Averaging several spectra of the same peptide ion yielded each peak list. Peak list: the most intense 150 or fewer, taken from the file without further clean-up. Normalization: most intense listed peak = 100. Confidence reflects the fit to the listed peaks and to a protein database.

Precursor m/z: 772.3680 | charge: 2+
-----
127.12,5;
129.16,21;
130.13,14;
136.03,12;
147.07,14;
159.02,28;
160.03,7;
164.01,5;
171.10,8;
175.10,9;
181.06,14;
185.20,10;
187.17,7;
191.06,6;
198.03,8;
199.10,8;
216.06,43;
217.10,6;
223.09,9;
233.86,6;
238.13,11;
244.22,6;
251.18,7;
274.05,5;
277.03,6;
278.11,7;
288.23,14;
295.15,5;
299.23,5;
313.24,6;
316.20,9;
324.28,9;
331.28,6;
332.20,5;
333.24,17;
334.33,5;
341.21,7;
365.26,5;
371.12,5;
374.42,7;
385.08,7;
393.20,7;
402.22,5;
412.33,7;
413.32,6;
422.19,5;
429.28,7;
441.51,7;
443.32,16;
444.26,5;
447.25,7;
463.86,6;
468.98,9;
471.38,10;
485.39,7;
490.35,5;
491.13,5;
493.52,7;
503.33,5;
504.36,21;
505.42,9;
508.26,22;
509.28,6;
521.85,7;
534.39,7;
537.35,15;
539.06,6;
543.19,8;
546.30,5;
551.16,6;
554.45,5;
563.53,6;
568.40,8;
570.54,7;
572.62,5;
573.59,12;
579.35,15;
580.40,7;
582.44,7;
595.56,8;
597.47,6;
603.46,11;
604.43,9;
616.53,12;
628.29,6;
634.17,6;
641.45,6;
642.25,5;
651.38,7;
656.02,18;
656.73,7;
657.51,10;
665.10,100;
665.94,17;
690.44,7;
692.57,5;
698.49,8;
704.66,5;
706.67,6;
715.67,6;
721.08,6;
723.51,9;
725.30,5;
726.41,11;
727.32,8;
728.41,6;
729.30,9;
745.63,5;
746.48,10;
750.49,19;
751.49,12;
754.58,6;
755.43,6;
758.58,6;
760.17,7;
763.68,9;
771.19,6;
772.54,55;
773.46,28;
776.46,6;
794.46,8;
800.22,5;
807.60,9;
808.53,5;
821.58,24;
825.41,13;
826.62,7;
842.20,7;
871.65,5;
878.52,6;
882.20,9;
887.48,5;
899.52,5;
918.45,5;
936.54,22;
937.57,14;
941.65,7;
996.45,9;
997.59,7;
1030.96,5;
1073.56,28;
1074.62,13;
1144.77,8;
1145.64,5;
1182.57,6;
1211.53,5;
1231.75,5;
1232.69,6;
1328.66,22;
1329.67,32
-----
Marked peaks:
129.16	y1-H2O
147.07	y1
159.02	Imm-W
199.10	b2-NH3
216.06	b2
295.15	b3-H2O
313.24	b3
316.20	y2-NH3
333.24	y2
429.28	y3-H2O
443.32	a5
447.25	y3
468.98	y8(2+)
471.38	b5 or b9(2+)
504.36	y4
505.42	y4+i
537.35	y9(2+)
603.46	y5
616.53	y11(2+)
665.10	y12(2+)
750.49	y6
763.68	p-H2O(2+)
776.46	b8-H2O
794.46	b8
821.58	y7
918.45	y8-H2O
936.54	y8
937.57	y8+i
1073.56	y9
1074.62	y9+i
1211.53	b12
1328.66	y12
Rank 1: SQPSAHDAFVGNWK, 99%
Intensity explained: 36% | Order not fixed by the main ion series: S1-Q2, S4-A5

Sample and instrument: The sample under study is from Zea mays. Fragmented using HCD. MS2 resolution: low (0.5 m/z tolerance).